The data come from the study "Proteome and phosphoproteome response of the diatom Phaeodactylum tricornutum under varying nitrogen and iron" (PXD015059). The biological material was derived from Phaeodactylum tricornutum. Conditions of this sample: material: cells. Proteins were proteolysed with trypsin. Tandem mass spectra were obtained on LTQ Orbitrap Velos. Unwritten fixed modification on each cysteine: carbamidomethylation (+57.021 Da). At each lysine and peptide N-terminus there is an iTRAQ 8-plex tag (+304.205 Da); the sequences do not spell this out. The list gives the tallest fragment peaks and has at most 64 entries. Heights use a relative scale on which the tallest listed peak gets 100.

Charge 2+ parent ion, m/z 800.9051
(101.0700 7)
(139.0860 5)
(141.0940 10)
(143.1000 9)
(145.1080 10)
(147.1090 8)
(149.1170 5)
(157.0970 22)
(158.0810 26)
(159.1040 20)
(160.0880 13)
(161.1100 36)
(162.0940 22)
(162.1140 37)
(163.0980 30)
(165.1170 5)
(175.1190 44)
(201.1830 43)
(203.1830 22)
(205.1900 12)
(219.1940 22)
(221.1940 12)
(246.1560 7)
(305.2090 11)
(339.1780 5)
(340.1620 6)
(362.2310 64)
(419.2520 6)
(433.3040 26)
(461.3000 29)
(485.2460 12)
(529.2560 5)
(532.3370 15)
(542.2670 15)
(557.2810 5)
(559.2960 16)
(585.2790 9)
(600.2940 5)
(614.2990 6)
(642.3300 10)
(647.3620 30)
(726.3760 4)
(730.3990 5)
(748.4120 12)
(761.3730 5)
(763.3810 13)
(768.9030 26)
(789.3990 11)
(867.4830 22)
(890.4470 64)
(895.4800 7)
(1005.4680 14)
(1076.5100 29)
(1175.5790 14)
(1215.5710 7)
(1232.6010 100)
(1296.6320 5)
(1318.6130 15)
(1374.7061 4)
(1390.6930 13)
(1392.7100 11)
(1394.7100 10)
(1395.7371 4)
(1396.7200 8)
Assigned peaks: y8-CH4SO 890.45; b1 362.23; y1 175.12; b4 647.36; b2 461.30; y10-CH4SO 1076.51; a2 433.30; precursor-CH4SO²⁺ 768.90; a6 867.48; y5 559.30; y5-NH3 542.27; b3 532.34; y11-CH4SO 1175.58; y9-CH4SO 1005.47; b5 748.41; y4-NH3 485.25; y7-CH4SO 789.40; intact tag 305.21; y6-CH4SO 642.33; b6 895.48; y2 246.16; imm Q 101.07; b5-H2O 730.40
Assignment: GVADTFM[Oxidation]GQQAR - 99%
Modified residues: oxidation on M7
Chemical formula: C60[13C]7H109N20[15N]O22S
Precursor mass error: -1.6 ppm
Bonds covered: 9 of 11
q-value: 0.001
From protein: Fungal lipase-type domain-containing protein (PHATRDRAFT_50397, B7GDZ4)
Residues: 639-650
Measured neutral mass: 1599.796 Da
Residues whose order the peaks leave open: G8-Q10